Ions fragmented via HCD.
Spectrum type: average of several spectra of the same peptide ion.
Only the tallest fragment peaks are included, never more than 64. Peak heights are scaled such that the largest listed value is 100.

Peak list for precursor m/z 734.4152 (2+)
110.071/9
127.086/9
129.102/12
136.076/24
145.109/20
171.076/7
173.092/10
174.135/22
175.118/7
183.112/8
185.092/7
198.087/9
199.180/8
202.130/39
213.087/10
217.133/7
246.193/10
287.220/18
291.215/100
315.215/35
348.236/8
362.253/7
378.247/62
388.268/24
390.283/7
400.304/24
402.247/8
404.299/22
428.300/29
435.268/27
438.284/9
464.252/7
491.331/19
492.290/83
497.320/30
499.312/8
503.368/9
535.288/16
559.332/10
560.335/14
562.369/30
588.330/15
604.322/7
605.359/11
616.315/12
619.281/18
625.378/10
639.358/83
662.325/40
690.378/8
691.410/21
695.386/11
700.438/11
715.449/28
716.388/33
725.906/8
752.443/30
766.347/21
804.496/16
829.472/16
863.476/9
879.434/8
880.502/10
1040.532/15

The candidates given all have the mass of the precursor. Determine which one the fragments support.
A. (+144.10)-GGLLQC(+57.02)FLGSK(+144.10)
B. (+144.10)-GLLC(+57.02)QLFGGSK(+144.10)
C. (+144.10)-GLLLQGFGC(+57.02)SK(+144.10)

B
Matched b and y fragment ions: 5 for A, 14 for B and 6 for C.

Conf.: secure, 99%
Peak annotations: y1 (291.215), y2 (378.247), y3 (435.268), y4 (492.290), y5 (639.358), y6 (752.443), y7 (880.502), y8 (1040.532), b1 (202.130), b2 (315.215), b3 (428.300), b4 (588.330), b5 (716.388), b6 (829.472), y7-NH3 (863.476), a1 (174.135), a2 (287.220), a3 (400.304), a4 (560.335), precursor-NH3(2+) (725.906), intact tag (145.109)